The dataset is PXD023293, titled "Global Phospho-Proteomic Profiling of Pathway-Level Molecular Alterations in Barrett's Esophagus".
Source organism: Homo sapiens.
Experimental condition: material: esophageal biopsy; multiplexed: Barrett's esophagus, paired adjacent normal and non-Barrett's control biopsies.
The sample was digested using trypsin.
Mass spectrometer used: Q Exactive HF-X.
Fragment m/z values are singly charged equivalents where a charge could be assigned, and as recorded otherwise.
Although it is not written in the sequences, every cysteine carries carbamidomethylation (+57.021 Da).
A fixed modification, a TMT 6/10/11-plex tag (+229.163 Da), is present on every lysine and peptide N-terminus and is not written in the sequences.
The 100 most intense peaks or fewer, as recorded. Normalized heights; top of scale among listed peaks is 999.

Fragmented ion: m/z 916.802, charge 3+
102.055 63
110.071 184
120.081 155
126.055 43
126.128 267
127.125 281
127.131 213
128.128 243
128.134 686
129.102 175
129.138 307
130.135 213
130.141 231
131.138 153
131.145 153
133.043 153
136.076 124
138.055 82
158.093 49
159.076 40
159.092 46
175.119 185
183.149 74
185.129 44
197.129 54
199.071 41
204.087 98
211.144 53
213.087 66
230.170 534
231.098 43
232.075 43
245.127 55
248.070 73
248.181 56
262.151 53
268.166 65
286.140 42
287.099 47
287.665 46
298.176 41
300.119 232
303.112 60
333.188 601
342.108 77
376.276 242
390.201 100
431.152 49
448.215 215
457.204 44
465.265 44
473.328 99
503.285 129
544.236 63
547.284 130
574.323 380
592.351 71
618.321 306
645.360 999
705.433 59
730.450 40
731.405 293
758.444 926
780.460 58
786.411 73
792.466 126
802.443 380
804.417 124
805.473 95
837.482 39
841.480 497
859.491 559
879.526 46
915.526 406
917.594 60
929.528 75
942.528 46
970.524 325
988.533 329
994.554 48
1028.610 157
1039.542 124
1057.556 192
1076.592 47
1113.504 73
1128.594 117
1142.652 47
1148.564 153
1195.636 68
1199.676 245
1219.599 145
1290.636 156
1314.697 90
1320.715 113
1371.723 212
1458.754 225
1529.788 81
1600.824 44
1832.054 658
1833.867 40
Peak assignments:
175.119  y1
262.151  y2
333.188  y3
448.215  y4
547.284  y5
618.321  y6
731.405  y7
802.443  y8
1028.610  y10
1142.652  y11
1199.676  y12
1314.697  y13
1371.723  y14
1458.754  y15
1529.788  y16
1600.824  y17
390.201  b1
503.285  b2
574.323  b3
645.360  b4
758.444  b5
859.491  b6
988.533  b7
1148.564  b8
1219.599  b9
1290.636  b10
1833.867  b16
158.093  y1-NH3
245.127  y2-NH3
841.480  b6-H2O
970.524  b7-H2O
730.450  a5
159.076  internal-AS
185.129  internal-LA
213.087  internal-TE-H2O
231.098  internal-TE
232.075  internal-CA
286.140  internal-AVD
287.099  internal-DGN
303.112  internal-CAA
102.055  E immonium
133.043  C(cam) immonium
230.170  intact tag
126.128  reporter ion
127.125  reporter ion
127.131  reporter ion
128.128  reporter ion
128.134  reporter ion
129.138  reporter ion
130.135  reporter ion
130.141  reporter ion
131.138  reporter ion
131.145  reporter ion
Best match: CLAALTECAASGDGNILALAVDASR
Posterior probability: 99%
Chemical formula: C111[13C]4H195N32[15N]O40S2 | Monoisotopic mass: 2747.3785 Da | Share of listed intensity explained: 71% | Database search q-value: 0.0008 | From protein: Methylmalonyl-CoA mutase, mitochondrial (MMUT, P22033) | Position in protein: 533-557 | Organism: Homo sapiens | Order not fixed by the main ion series: none